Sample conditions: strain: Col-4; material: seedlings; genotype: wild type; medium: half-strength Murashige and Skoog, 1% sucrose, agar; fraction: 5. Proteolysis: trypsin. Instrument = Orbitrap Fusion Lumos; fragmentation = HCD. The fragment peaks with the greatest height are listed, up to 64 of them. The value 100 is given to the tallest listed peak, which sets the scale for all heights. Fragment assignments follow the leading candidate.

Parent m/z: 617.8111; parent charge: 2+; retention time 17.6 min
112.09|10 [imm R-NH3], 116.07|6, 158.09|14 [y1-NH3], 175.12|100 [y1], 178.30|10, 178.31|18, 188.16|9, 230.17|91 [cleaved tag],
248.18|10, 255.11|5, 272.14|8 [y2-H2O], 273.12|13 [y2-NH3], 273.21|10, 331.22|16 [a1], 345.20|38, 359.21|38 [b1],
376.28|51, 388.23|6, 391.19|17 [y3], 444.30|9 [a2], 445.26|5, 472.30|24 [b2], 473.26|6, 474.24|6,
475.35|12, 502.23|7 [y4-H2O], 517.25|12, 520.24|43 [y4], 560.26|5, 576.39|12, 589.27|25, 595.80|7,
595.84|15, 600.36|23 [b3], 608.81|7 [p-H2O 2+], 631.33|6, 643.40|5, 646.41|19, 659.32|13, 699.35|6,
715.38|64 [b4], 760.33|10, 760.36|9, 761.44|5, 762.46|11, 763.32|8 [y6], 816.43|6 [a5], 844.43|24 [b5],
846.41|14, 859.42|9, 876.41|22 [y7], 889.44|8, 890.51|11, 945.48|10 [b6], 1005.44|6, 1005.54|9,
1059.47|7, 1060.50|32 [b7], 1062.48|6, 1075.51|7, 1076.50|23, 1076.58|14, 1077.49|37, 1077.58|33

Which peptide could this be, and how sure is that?
[TMT6plex]-EIQDETDR, very strong, 99%